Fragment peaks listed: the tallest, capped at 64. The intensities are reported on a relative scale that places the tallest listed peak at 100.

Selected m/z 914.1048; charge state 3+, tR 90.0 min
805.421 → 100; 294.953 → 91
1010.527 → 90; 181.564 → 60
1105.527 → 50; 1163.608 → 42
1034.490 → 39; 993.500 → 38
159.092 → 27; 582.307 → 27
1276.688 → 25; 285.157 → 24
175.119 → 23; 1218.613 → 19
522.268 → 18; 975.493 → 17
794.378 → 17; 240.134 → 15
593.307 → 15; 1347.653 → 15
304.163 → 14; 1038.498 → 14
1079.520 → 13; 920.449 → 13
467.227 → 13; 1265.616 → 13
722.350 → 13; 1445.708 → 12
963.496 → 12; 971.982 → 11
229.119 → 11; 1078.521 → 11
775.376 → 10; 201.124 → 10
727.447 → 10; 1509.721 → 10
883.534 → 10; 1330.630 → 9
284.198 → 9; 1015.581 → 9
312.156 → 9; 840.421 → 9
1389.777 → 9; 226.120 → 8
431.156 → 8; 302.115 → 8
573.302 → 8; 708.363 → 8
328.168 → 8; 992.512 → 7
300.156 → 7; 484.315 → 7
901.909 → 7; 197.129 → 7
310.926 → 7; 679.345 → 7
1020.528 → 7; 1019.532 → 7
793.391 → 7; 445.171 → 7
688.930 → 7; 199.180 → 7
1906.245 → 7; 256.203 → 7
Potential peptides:
1. K(+42.01)NPFTYGIDWEEIANDPQLYER [secure]
PTMs: acetylation on K1
Formula: C125H178N30O40
Explained intensity: 37%
Bond coverage: 14 of 21
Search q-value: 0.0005
Source protein: RQC trigger complex helicase SLH1 (SLH1, P53327)
Order not fixed by the main ion series: K1-N2, P3-Y6, G7-I8, W10-E11, Q18-L19
Peaks accounted for:
y1 175.119
y2 304.163
y3 467.227
y5 708.363
y6 805.421
y7 920.449
y8 1034.490
y9 1105.527
y10 1218.613
y11 1347.653
b2 285.157
b6 793.391
b8 963.496
b9 1078.521
y11-NH3 1330.630
b6-H2O 775.376
DWE internal 431.156
WEE internal 445.171
PFTYGI internal 679.345
imm. W 159.092
b9 iso1 1079.520

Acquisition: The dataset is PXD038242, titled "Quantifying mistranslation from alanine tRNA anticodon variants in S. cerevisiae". Sample source (organism): Saccharomyces cerevisiae. Bead-beating lysis, reduction/alkylation, LysC digestion (or Sulfo-NHS acetylation plus trypsin for Lys variants), C18 stage-tip desalting; C18 nanoLC 95-min gradient, Orbitrap Eclipse data-dependent HCD MS/MS. Digestion enzyme: trypsin. For these measurements the instrument was Orbitrap Eclipse and fragmentation was done by HCD.